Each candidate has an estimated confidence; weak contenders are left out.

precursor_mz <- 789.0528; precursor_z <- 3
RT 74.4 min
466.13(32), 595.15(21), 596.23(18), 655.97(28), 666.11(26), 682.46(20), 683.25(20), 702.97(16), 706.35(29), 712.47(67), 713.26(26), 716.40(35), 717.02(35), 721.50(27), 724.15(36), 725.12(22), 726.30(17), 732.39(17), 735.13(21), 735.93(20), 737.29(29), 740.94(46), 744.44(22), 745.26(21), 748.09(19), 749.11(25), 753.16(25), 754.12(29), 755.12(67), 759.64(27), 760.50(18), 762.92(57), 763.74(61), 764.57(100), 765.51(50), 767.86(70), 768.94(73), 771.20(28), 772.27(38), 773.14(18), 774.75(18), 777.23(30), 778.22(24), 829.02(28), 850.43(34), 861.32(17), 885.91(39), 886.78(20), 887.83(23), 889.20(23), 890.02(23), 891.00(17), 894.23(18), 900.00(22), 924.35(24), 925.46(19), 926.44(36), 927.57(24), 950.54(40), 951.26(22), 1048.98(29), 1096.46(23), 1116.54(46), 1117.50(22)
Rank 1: [+57.0215]-LVSDINRAWESLEEAEYQR 0.35
Precursor neutral mass: 2364.137 Da
Ion assignments: 466.13 = y3 | 595.15 = y4 | 924.35 = y7 | 926.44 = b8 | 721.50 = b12²⁺ | 850.43 = b14²⁺ | 885.91 = b15²⁺ | 950.54 = b16²⁺ | 927.57 = b8 iso1

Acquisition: The digesting enzyme was trypsin. The experiment used CID for fragmentation. Fragment m/z values are accurate only to about 0.5.